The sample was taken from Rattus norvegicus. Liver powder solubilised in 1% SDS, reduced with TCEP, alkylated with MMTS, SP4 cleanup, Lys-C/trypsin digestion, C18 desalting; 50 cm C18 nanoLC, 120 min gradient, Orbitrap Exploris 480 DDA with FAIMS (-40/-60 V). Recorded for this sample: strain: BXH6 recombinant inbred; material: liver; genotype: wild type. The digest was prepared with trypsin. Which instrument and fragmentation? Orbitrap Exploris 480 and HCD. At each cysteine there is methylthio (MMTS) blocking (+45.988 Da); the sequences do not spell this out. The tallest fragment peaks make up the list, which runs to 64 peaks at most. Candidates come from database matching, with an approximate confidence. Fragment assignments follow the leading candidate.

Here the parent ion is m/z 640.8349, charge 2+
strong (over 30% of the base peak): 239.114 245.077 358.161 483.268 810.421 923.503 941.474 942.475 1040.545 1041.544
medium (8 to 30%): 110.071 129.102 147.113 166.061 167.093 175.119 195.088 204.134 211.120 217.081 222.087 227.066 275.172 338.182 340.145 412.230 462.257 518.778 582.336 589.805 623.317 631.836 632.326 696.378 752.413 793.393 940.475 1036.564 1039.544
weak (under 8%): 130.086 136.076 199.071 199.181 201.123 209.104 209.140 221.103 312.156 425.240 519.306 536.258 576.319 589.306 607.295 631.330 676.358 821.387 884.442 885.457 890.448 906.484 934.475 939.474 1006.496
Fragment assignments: 147.113 y1; 204.134 y2; 275.172 y3; 412.230 y4; 483.268 y5; 582.336 y6; 696.378 y7; 810.421 y8; 923.503 y9; 462.257 y9^2; 245.077 b2; 358.161 b3; 1006.496 b9; 129.102 y1-H2O; 130.086 y1-NH3; 793.393 y8-NH3; 906.484 y9-NH3; 227.066 b2-H2O; 217.081 a2; 632.326 precursor-NH3^2; 209.104 int AH; 110.071 imm. H
Ranking:
  EDLLNNVAHAGK	0.99
PTMs: none
Calculated mass: 1279.6521 Da
Precursor error: +2.5 ppm
Explained intensity: 39%
Cleavages seen: 10 of 11
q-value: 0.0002
From protein: 4-aminobutyrate aminotransferase, mitochondrial (Abat, P50554)
Precursor neutral mass: 1279.655 Da
Stretches of unproven order: E1-D2